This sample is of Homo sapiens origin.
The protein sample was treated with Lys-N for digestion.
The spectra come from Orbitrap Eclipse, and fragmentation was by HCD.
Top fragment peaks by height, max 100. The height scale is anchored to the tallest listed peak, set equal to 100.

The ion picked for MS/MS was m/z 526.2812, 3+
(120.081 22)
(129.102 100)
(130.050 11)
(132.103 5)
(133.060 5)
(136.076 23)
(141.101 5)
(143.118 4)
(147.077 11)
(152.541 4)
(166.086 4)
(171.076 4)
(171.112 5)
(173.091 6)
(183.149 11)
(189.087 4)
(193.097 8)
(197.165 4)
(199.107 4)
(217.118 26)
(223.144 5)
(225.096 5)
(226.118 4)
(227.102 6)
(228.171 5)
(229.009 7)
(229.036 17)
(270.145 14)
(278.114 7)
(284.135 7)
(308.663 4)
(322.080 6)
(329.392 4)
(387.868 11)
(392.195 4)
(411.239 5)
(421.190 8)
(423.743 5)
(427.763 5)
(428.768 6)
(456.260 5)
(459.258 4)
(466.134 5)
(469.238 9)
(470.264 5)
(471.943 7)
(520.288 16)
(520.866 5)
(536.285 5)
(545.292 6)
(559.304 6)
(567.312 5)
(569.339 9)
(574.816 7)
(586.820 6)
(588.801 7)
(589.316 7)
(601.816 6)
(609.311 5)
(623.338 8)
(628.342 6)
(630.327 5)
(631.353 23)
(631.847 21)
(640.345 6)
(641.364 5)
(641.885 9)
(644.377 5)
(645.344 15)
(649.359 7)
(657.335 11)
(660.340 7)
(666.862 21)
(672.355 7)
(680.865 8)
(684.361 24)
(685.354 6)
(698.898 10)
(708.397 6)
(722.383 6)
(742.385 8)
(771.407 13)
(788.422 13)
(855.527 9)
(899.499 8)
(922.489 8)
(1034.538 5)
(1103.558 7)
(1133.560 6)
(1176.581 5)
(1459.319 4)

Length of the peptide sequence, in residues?
16 residues in total.

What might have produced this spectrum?
KVGGNLDSKGYGIATP
P(correct): 0.99
Next best: none close

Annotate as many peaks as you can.
y2 at 217.118; b2 at 228.171; b5 at 456.260; b6 at 569.339; b7 at 684.361; b8 at 771.407; b9 at 899.499; b12 at 1176.581; b12(2+) at 588.801; b13(2+) at 645.344; b14(2+) at 680.865; y2-18 at 199.107; y3-18 at 270.145; y7-18 at 660.340; y8-18 at 788.422; y11-18 at 1103.558; y12-18(2+) at 609.311; b14-17(2+) at 672.355; b15-18(2+) at 722.383; parent-18(3+) at 520.288; internal GYG at 278.114; Y immonium at 136.076

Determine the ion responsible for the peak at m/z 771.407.
m/z 771.407 corresponds to b8, i.e. the first 8 residues (KVGGNLDS), charge 1+.

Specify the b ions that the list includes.
b2, b5, b6, b7, b8, b9, b12, b13 and b14.